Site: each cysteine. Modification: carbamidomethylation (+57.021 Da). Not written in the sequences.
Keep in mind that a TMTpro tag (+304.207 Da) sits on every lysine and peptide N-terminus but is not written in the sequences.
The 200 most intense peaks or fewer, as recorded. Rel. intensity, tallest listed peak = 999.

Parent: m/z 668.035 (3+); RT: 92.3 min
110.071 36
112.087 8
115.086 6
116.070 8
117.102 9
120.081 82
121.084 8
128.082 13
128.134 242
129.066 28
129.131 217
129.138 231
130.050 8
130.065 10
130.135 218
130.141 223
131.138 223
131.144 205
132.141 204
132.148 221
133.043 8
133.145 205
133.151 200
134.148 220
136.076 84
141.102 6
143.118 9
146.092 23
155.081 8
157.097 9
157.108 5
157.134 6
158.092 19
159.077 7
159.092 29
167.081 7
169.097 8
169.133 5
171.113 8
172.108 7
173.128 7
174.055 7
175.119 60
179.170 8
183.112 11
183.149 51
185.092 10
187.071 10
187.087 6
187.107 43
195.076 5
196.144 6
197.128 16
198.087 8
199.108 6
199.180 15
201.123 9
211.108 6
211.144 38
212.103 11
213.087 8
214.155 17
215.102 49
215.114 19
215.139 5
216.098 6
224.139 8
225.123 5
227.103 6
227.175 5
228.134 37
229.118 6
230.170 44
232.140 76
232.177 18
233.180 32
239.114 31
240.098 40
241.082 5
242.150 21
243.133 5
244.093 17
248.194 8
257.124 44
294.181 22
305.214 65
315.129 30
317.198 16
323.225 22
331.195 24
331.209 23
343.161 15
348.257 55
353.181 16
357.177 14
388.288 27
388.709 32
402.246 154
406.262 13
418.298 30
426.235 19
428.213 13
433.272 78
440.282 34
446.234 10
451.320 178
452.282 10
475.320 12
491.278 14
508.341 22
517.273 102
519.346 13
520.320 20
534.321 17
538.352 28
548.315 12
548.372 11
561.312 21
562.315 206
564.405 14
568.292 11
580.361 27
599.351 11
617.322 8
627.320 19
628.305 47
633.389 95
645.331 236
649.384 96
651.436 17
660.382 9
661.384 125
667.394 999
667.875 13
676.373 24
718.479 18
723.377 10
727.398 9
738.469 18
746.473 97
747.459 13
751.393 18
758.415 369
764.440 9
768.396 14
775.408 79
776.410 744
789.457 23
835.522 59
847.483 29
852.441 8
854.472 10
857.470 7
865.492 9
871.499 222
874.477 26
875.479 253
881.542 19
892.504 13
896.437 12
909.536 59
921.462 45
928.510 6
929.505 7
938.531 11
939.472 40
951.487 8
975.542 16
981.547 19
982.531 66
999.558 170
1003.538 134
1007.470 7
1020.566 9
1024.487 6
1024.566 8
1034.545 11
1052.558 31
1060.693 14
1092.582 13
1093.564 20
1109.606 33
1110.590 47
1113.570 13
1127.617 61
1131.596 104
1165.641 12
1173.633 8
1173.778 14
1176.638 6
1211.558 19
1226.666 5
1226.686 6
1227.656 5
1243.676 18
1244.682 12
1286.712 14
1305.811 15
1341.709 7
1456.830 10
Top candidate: QEVDVQQLIQDAVGR - very strong, 99%
Formula: C79[13C]7H145N23[15N]2O29
Bond coverage: 14 of 14
Taxon: Rattus norvegicus
Explained peaks: 175.119 y_1; 232.140 y_2; 331.209 y_3; 402.246 y_4; 517.273 y_5; 645.331 y_6; 758.415 y_7; 871.499 y_8; 999.558 y_9; 1127.617 y_10; 1226.686 y_11; 1341.709 y_12; 433.272 b_1; 562.315 b_2; 661.384 b_3; 776.410 b_4; 875.479 b_5; 1003.538 b_6; 1131.596 b_7; 157.108 y_1-H2O; 158.092 y_1-NH3; 215.114 y_2-NH3; 627.320 y_6-H2O; 628.305 y_6-NH3; 854.472 y_8-NH3; 981.547 y_9-H2O; 982.531 y_9-NH3; 491.278 y_9-H2O^2; 1109.606 y_10-H2O; 1110.590 y_10-NH3; 857.470 b_5-H2O; 1226.666 b_8-H2O; 534.321 a_2; 633.389 a_3; 847.483 a_5; 975.542 a_6; 143.118 int AV-CO; 157.097 int VG; 159.077 int DA-CO; 171.113 int AV; 187.071 int DA; 187.107 int VD-CO; 199.180 int LI-CO; 201.123 int EV-CO; 211.108 int EV-H2O; 214.155 int QL-CO; 215.102 int VD; 216.098 int QD-CO; 227.175 int LI; 228.134 int VQ; 229.118 int EV; 242.150 int QL; 244.093 int QD; 257.124 int QQ; 315.129 int QDA; 343.161 int DVQ; 357.177 int IQD; 428.213 int IQDA; 112.087 imm R-NH3; 305.214 cleaved tag; 128.134 reporter ion; 129.131 reporter ion; 129.138 reporter ion; 130.135 reporter ion; 130.141 reporter ion; 131.138 reporter ion; 131.144 reporter ion; 132.141 reporter ion; 132.148 reporter ion; 133.145 reporter ion; 133.151 reporter ion; 134.148 reporter ion

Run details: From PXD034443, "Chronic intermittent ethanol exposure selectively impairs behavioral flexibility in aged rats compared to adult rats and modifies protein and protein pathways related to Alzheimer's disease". Source species: Rattus norvegicus. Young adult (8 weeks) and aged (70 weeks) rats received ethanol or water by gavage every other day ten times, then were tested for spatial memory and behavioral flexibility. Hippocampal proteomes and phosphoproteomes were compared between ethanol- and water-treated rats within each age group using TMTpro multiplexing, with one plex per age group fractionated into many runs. Proteins were proteolysed with trypsin. MS used: Q Exactive HF.